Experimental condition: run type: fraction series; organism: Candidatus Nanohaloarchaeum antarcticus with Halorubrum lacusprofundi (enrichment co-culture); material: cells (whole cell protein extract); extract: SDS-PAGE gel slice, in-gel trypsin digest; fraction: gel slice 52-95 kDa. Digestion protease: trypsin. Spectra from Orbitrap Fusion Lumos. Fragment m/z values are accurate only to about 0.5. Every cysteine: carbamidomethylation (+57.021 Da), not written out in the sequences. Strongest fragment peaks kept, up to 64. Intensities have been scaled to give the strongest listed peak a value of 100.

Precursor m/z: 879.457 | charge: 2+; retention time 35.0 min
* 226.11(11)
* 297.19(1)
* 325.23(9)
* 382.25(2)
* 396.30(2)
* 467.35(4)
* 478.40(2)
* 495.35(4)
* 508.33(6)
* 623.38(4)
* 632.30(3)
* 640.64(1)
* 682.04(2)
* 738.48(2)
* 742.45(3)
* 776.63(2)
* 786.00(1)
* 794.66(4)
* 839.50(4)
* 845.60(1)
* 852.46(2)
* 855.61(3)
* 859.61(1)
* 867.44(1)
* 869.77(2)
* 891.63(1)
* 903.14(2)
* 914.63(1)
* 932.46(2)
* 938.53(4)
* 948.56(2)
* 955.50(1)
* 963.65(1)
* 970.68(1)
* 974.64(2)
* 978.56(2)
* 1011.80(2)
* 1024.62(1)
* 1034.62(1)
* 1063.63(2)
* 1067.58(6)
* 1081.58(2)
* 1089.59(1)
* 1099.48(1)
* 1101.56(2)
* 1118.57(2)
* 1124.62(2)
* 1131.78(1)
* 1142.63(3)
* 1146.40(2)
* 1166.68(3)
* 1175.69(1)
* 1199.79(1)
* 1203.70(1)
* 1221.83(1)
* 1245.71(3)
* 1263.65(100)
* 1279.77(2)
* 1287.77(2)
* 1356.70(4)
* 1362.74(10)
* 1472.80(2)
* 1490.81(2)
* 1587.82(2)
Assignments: 508.33 -> y4 | 623.38 -> y5 | 839.50 -> y7 | 938.53 -> y8 | 1067.58 -> y9 | 1166.68 -> y10 | 1263.65 -> y11 | 632.30 -> y11++ | 1362.74 -> y12 | 682.04 -> y12++ | 1490.81 -> y13 | 794.66 -> y14++ | 495.35 -> b5 | 1245.71 -> y11-H2O | 478.40 -> b5-NH3 | 467.35 -> a5 | 1279.77 -> a13
Peptide call: GLPQVPVEVTDDGYIR [99%]
Elemental formula: C78H124N20O26
Share of listed intensity explained: 63%
Bonds covered: 10 of 15
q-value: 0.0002
Observed mass: 1756.899 Da